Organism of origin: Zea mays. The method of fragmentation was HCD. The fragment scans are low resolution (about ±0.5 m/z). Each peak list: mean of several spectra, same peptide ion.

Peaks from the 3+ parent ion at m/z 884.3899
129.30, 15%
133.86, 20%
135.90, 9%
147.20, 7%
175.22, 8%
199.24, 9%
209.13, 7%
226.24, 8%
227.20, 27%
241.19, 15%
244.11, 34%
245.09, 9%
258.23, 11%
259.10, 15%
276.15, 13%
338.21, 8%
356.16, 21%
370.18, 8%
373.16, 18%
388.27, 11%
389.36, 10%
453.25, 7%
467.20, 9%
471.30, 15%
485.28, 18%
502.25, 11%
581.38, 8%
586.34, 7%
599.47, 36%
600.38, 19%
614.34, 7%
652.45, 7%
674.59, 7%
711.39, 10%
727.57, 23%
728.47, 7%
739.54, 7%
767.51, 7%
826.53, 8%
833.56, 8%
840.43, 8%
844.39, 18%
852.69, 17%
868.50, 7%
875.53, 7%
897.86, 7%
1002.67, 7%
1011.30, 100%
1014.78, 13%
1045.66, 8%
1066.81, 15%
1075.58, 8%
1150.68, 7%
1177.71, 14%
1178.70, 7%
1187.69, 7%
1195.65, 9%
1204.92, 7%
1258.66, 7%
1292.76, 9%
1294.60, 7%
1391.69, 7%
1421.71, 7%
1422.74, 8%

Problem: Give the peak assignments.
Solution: y1 +K 147.20, y2 +E 276.15, y5 +PLI 599.47, y6 +K 727.57, y7 +V 826.53, y9 +MG 1014.78, y10 +Y 1177.71, y11 +D 1292.76, y12 +E 1421.71, y14++ +DE 833.56, y15++ +E 897.86, y17++ +PE 1011.30, b2 +DQ 244.11, b3 +E 373.16, b4 +E 502.25, y2-H2O 258.23, y2-NH3 259.10, y5-H2O 581.38, y20-H2O++ 1195.65, b2-NH3 227.20, b3-NH3 356.16, b5-NH3 614.34, b4-NH3 or y4-NH3 485.28, y12++ or b6-NH3 711.39, y10 isotope 1178.70, y12 isotope 1422.74

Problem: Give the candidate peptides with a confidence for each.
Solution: DQEEEPEEDEEDYMGVKPLIEK
Estimated confidence: confident

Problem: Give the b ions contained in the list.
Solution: b2, b3 and b4.

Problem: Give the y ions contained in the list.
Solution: y1, y2, y5, y6, y7, y9, y10, y11, y12, y14, y15 and y17.